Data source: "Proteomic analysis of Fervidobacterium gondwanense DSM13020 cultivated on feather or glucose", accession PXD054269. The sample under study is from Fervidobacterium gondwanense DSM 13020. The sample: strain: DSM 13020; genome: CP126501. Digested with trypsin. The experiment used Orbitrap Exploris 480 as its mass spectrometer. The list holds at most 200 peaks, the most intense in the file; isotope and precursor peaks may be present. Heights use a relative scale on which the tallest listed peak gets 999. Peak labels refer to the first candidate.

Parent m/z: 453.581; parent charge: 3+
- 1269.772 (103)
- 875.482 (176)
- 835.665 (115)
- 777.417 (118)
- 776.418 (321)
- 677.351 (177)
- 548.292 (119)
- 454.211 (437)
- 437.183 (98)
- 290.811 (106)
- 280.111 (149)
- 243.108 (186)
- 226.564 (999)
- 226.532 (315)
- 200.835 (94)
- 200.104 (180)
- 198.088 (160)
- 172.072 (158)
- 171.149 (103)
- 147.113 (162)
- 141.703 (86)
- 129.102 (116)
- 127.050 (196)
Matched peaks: y1-H2O = 129.10, y1 = 147.11, b2 = 172.07, b3 = 243.11, y6 = 677.35, y7 = 776.42, y7+i = 777.42, y8 = 875.48
Likeliest peptide: GNAQIVVEDSAKK
How sure: very strong
Elemental formula: C57H99N17O21; Calculated mass: 1357.7201 Da; Intensity explained: 30%; Backbone bonds with an ion: 6 of 12; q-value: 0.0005; Neutral mass: 1357.721 Da; Residues whose order the peaks leave open: G1-N2, Q4-I5, E8-K12